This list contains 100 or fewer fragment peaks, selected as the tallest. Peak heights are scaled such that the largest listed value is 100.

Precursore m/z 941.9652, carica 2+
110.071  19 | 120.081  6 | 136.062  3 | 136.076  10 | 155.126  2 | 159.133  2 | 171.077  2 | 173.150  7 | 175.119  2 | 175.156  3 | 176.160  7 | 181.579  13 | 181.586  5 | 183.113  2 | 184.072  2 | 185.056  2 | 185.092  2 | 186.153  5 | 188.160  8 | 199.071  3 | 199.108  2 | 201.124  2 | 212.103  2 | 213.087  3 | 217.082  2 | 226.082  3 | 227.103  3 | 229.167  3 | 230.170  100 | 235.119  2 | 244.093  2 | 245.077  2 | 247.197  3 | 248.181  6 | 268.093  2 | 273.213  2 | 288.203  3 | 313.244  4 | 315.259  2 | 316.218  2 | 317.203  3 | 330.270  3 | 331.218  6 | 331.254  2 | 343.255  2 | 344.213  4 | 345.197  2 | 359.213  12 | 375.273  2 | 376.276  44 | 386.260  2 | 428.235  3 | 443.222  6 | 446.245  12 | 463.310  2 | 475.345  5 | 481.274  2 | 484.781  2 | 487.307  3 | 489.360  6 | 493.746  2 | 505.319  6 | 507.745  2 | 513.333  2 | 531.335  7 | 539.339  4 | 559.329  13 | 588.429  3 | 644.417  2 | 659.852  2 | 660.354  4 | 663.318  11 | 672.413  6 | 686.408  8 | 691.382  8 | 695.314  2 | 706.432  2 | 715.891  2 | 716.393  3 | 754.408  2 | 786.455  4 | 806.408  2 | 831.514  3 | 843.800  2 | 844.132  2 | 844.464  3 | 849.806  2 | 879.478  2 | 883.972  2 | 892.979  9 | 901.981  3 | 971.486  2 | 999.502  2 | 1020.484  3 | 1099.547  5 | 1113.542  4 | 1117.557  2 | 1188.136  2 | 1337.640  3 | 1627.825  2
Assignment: [+229.1629]-ESLINS[+79.9663]EDFYK[+229.1629]
Est. probability: 0.99
Other contenders: -
Mods: a TMT 6/10/11-plex tag on the N-terminus, phosphorylation on S6 and a TMT 6/10/11-plex tag on K11 | Chemical formula: C76[13C]8H130N15[15N]2O29P | Monoisotopic mass: 1881.9167 Da | Precursor error: -0.5 ppm | Matched intensity: 49% | Cleavages seen: 8 of 10 | Protein: Calpain (PF3D7_1362400, A0A5K1K8Q4) | Protein's organism: Plasmodium falciparum | Order not fixed by the main ion series: S6-D8
Fragment matches: 120.081 immonium F; 136.076 immonium Y; 230.170 cleaved tag; 331.218 a(1); 359.213 b(1); 376.276 y(1); 428.235 b(2)-H2O; 446.245 b(2); 531.335 a(3); 539.339 y(2); 559.329 b(3); 644.417 a(4); 672.413 b(4); 686.408 y(3); 786.455 b(5); 892.979 precursor-H3PO4++; 999.502 y(6)-H3PO4; 1099.547 b(8)-H3PO4; 1113.542 y(7)-H3PO4

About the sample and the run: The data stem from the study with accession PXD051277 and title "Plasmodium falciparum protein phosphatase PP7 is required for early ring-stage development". The specimen is from Plasmodium falciparum 3D7. Proteolysis was carried out with trypsin. Mass spectrometer: Orbitrap Eclipse. Fragmentation method: HCD.